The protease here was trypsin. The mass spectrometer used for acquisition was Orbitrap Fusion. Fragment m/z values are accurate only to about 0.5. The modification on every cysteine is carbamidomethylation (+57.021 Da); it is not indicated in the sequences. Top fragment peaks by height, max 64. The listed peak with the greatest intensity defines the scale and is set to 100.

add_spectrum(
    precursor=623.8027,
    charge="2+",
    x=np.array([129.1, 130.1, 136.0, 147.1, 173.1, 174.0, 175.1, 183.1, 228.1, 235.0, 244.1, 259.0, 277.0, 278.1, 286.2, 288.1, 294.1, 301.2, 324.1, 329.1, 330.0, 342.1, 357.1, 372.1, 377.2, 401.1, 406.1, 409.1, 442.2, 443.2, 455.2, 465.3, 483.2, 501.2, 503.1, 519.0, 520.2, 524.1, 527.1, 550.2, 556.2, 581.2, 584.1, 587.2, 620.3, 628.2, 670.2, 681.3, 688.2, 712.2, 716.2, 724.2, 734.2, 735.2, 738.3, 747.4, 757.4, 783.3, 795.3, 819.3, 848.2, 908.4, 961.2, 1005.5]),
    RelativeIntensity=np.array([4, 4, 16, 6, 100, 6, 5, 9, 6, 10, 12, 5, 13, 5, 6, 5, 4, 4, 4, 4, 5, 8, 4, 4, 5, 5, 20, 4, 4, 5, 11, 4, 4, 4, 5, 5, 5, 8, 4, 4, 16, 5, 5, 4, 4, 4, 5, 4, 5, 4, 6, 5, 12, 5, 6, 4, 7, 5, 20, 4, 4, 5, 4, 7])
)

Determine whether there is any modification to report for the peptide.
Yes. Modification(s): oxidation on M1.

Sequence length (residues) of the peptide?
12 residues.

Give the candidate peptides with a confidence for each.
M[Oxidation]EELTGGLNLPG (99%)

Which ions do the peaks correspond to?
173.1 = y2 | 286.2 = y3 | 277.0 = b2 | 406.1 = b3 | 620.3 = b5 | 734.2 = b7 | 259.0 = b2-H2O | 501.2 = b4-H2O | 716.2 = b7-H2O | 735.2 = b7 M+1

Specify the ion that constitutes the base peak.
The peak at m/z 173.1 belongs to y2, i.e. the last 2 residues (PG), charge 1+.